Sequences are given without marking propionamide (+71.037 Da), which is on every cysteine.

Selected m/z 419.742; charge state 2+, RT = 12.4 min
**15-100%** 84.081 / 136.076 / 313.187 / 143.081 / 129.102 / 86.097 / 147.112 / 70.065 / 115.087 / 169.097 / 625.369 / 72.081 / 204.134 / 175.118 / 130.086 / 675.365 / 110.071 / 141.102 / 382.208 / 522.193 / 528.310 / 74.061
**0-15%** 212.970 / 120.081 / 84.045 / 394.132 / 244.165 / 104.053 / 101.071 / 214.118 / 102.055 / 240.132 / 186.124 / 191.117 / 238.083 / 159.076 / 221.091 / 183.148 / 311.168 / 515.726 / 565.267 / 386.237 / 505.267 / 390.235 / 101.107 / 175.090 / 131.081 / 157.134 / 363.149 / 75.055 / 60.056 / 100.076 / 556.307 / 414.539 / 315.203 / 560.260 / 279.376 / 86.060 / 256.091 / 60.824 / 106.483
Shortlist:
- AAAPAAAAPK | 99%
Modifications: none; Molecular formula: C37H63N11O11; Calculated monoisotopic mass: 837.4709 Da; Share of listed intensity explained: 50%; Cleavages seen: 8 of 9; Protein match: Dihydrolipoyllysine-residue succinyltransferase component of 2-oxoglutarate dehydrogenase complex, mitochondrial (DLST, P11179); Protein positions: 157-166; Organism: Bos taurus; Observed mass: 837.469 Da; Cleavage: one end was not made by the enzyme; Order taken from the database: none
Assigned peaks: imm P (70.065), imm K-NH3 (84.081), imm K (101.107), a2 (115.087), y1-H2O (129.102), y1-NH3 (130.086), b2 (143.081), y1 (147.112), a3 (186.124), b3 (214.118), int AAP (240.132), y2 (244.165), b4 (311.168), y7++ (313.187), y3 (315.203), b5 (382.208), y4 (386.237), y6 (528.310), y7 (625.369)

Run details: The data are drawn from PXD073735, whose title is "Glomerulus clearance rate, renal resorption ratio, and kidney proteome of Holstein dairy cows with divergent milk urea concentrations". Organism: Bos taurus. The sample: strain: German Holstein; material: kidney cortex and medulla; medium: total mixed ration, 15% crude protein. The proteins underwent trypsin digestion. The measurements were made on Q Exactive HF.